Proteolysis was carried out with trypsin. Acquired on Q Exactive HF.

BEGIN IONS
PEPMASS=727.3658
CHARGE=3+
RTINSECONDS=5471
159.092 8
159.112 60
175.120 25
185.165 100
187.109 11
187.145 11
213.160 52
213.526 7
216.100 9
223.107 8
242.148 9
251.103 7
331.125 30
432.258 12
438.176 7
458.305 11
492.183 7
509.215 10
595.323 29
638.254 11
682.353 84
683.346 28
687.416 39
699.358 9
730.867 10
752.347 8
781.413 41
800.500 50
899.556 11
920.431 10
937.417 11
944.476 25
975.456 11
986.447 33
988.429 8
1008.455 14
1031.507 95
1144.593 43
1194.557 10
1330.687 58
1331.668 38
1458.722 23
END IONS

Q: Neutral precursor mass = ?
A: Result 2179.076 Da; calc: (m/z − 1.00728) × 3.

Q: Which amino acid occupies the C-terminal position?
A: Arginine (R).

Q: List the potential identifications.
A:
* VLEADGHQWISYVSYSGIR | 99%

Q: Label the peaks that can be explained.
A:
159.092,W immonium
159.112,VS-CO internal
175.120,y1
185.165,a2
187.109,VS internal
213.160,b2
223.107,SY-CO internal
251.103,SY internal
432.258,y4
438.176,DGHQ internal
595.323,y5
682.353,y6
781.413,y7
944.476,y8
975.456,y17-H2O++
1031.507,y9
1144.593,y10
1330.687,y11
1458.722,y12

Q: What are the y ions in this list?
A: y1, y4, y5, y6, y7, y8, y9, y10, y11 and y12.

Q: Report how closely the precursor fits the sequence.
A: Calculated m/z 727.3639 implies an error of +2.6 ppm.